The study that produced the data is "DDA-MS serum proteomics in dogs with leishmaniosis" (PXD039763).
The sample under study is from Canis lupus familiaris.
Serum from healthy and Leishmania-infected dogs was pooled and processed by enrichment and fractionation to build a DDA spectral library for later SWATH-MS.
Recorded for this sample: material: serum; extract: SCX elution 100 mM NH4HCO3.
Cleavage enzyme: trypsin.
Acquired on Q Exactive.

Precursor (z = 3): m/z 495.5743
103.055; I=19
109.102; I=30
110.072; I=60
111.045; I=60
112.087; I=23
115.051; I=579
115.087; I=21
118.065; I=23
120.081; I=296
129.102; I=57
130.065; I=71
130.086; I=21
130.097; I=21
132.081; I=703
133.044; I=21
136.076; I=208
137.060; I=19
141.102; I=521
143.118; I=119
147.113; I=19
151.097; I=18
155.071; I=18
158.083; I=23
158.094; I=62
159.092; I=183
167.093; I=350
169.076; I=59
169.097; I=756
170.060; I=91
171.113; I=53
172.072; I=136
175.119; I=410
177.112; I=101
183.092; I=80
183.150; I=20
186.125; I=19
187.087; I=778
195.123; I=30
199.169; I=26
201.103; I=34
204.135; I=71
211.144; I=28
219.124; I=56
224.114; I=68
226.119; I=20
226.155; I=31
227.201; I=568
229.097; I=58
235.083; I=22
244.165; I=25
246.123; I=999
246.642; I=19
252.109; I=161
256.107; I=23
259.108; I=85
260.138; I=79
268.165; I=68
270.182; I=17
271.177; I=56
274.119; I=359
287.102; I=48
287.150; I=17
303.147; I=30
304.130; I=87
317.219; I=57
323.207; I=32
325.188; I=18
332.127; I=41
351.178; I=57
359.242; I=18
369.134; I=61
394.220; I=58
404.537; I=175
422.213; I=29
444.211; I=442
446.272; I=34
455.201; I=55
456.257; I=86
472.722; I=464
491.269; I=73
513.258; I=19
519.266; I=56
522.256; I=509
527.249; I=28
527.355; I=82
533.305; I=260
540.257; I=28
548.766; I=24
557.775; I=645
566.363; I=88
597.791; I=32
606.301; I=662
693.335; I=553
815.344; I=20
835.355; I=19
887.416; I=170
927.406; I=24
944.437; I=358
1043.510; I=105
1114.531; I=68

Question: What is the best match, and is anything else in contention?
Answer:
#1 SWPAVGH[Carbamidomethyl]C[Carbamidomethyl]SSALR | fairly high, 90%

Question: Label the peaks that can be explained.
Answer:
- H immonium, 110.072
- R-NH3 immonium, 112.087
- C(cam) immonium, 133.044
- internal PA-CO, 141.102
- internal AV-CO, 143.118
- y1-NH3, 158.094
- W immonium, 159.092
- internal PA, 169.097
- internal AV, 171.113
- y1, 175.119
- internal GH[Carbamidomethyl]-CO, 224.114
- a2, 246.123
- internal GH[Carbamidomethyl], 252.109
- b2-H2O, 256.107
- internal PAV, 268.165
- y2-NH3, 271.177
- b2, 274.119
- internal PAVG, 325.188
- internal VGH[Carbamidomethyl], 351.178
- y3, 359.242
- y11 3+, 404.537
- internal AVGH[Carbamidomethyl], 422.213
- y7 2+, 444.211
- y4, 446.272
- y8 2+, 472.722
- internal PAVGH[Carbamidomethyl], 519.266
- y9 2+, 522.256
- y5, 533.305
- y10-H2O 2+, 548.766
- y10 2+, 557.775
- y11-NH3 2+, 597.791
- y11 2+, 606.301
- y6, 693.335
- y7, 887.416
- y8-NH3, 927.406
- y8, 944.437
- y9, 1043.510